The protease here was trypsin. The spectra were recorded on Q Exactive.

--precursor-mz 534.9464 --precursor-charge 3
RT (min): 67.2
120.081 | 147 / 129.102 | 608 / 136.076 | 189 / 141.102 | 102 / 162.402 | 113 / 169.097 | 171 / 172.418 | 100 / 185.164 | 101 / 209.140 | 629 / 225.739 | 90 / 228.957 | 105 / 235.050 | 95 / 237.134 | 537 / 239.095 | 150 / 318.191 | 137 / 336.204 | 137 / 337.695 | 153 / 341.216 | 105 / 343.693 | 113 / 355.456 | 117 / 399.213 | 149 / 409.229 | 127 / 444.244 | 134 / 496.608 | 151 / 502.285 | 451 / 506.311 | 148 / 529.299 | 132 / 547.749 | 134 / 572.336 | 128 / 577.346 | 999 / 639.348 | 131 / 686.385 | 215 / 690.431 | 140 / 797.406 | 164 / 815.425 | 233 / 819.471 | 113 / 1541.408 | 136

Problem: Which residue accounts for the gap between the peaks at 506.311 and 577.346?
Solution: The step is 71.035; alanine (A) has residue mass 71.037 and matches it.

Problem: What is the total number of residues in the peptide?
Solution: A total of 14 residues.

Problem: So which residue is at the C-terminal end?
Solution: Lysine, K.

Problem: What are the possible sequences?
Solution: {"HVVLGAIENKVES[+79.9663]K": "firm, 99%"}

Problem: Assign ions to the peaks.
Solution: 577.346 -> b6 | 209.140 -> a2 | 129.102 -> y1-H2O | 237.134 -> b2 | 502.285 -> precursor-H3PO4 3+ | 815.425 -> y7-H3PO4 | 686.385 -> y6-H3PO4 | 506.311 -> b5 | 690.431 -> b7 | 336.204 -> b3 | 318.191 -> b3-H2O | 444.244 -> y4-H3PO4 | 572.336 -> y5-H3PO4 | 343.693 -> y6-H3PO4 2+ | 819.471 -> b8 | 341.216 -> internal-VLGA

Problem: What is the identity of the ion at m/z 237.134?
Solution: Assignment for m/z 237.134: b2, i.e. the first 2 residues (HV), charge 1+.

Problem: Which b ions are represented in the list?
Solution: b2, b3, b5, b6, b7 and b8.